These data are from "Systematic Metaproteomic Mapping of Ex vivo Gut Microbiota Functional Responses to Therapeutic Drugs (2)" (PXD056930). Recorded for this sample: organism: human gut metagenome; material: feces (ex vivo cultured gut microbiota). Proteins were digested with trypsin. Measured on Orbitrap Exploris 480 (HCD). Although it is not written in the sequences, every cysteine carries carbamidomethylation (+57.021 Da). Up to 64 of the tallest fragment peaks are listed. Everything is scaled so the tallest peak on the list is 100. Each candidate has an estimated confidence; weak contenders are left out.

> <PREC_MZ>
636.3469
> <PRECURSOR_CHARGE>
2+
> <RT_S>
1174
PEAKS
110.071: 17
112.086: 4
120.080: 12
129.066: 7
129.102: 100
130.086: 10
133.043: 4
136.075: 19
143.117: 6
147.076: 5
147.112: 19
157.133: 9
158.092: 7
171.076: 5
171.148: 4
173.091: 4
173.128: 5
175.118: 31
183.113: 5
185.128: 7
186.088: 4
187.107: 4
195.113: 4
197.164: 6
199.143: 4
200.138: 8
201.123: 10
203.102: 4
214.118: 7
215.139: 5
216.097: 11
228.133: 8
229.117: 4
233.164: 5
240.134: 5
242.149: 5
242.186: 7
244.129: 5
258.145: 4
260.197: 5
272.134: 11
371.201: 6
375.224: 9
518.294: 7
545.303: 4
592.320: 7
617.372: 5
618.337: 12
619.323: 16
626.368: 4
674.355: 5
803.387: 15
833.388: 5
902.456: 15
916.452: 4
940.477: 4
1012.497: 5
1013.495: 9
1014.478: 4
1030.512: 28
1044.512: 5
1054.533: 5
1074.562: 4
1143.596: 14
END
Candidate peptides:
* KIQVEEEQLR - good, 90%
Theoretical neutral mass: 1270.6881 Da; Precursor error: -7.0 ppm; Matched intensity: 23%; Bond coverage: 6 of 9; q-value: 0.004; Stretches of unproven order: E7-L9
Fragment annotation: 175.118 (y1); 545.303 (y4); 803.387 (y6); 902.456 (y7); 1030.512 (y8); 1143.596 (y9); 242.186 (b2); 158.092 (y1-NH3); 1012.497 (y8-H2O); 1013.495 (y8-NH3); 112.086 (immonium R-NH3)